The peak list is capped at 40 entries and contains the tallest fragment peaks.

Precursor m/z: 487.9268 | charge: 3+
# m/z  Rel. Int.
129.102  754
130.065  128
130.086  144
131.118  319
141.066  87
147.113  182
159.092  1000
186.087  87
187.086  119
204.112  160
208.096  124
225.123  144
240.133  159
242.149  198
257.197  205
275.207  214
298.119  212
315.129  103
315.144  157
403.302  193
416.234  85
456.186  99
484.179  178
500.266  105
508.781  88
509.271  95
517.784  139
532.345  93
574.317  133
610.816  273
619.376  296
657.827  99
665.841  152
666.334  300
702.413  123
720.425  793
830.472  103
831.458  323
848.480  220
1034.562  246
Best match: IQGEWQTSEKKK [very strong, 99%]
Modifications: none | Formula: C64H104N18O21 | Explained intensity: 78% | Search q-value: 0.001
Assigned peaks:
- 129.10: y1-H2O
- 130.09: y1-NH3
- 147.11: y1
- 159.09: W immonium
- 186.09: internal QG
- 225.12: b2-NH3
- 242.15: b2
- 257.20: y2-H2O
- 275.21: y2
- 315.13: internal QGE
- 315.14: internal WQ
- 403.30: y3
- 416.23: y7-NH3^2
- 508.78: y8-H2O^2
- 509.27: y8-NH3^2
- 517.78: y8^2
- 532.35: y4
- 610.82: y10^2
- 619.38: y5
- 665.84: y11-H2O^2
- 666.33: y11-NH3^2
- 702.41: y6-H2O
- 720.43: y6
- 830.47: y7-H2O
- 831.46: y7-NH3
- 848.48: y7
- 1034.56: y8

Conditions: Digestion protease: trypsin. Measurements were performed with Orbitrap Fusion as the instrument.